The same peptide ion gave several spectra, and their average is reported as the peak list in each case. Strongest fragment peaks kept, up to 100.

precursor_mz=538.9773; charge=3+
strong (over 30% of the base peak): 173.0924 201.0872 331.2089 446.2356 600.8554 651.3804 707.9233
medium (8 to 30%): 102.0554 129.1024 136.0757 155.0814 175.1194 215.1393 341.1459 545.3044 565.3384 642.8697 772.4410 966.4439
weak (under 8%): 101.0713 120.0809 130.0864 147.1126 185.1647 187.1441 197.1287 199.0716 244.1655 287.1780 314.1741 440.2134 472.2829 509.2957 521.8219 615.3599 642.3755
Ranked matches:
  AEITASLVKELRER: very strong, 99%
Modified residues: none
Intensity explained: 63%
Backbone bonds with an ion: 8 of 13
Protein: Elongation factor Ts (tsf, P0A6P1)
Order not fixed by the main ion series: L7-E10, L11-E13
Matched peaks:
102.0554 immonium E
173.0924 a2
175.1194 y1
187.1441 int(IT-CO)
197.1287 int(IT-H2O)
201.0872 b2
215.1393 int(IT)
287.1780 y4(2+)
314.1741 b3
472.2829 y12(3+)
521.8219 y8(2+)
565.3384 y9(2+)
600.8554 y10(2+)
642.3755 y11-H2O(2+)
642.8697 y11-NH3(2+)
651.3804 y11(2+)
707.9233 y12(2+)
772.4410 y13(2+)

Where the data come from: Source species: Escherichia coli. Fragmentation was done with HCD.